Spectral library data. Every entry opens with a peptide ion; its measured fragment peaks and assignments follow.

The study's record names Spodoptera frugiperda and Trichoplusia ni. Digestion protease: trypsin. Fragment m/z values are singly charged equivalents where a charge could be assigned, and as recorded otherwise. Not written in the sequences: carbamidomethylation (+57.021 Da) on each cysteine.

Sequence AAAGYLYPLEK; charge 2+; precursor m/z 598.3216
[
120.0804: 248
129.1017: 244 <y1-H2O+>
136.0759: 1816 <Y immonium>
143.0817: 4079 <b2+>
147.1131: 331 <y1+>
155.0807: 190
159.0765: 280
169.0974: 737
175.1186: 209
178.2360: 159
183.1496: 637 <int(PL-CO)>
187.0709: 231
193.0981: 441 <int(GY-CO)>
200.1038: 463 <int(AAG)>
211.1441: 695 <int(PL)>
214.1184: 721 <b3+>
221.0928: 349 <int(GY)>
226.1200: 276
228.0971: 370
233.1283: 224 <int(YP-CO)>
240.1342: 195
243.1464: 294 <a4+>
249.1601: 521
258.1449: 565 <y2-H2O+>
261.1241: 768 <int(YP)>
271.1408: 713 <b4+>
276.1546: 1682 <y2+>
292.1296: 1481 <int(AGY)>
303.1782: 504
318.1445: 195
332.1595: 323
334.1741: 1044 <int(GYL)>
340.1873: 1261 <int(PLE)>
358.1989: 211
363.1671: 581 <int(AAGY)>
374.2076: 301 <int(LYP)>
377.2178: 254
387.2377: 245
389.1904: 412
389.2399: 386 <y3+>
405.2167: 430 <int(AGYL)>
406.2095: 1020 <a5+>
416.2623: 566
431.2293: 161
434.2051: 303 <b5+>
468.2835: 470 <y4-H2O+>
476.2508: 244
486.2929: 9999 <y4+>
497.2418: 170 <int(GYLY)>
502.2681: 205
503.2478: 472 <int(YPLE)>
523.2555: 167
547.2872: 237 <b6+>
563.3311: 1689
568.2764: 334
631.3463: 623 <y5-H2O+>
649.3564: 5961 <y5+>
676.4159: 658
762.4407: 4765 <y6+>
773.4699: 1592
925.5039: 2075 <y7+>
982.5264: 5043 <y8+>
1018.3995: 290
1053.5626: 3288 <y9+>
]
Confidence in the match: confident, 99%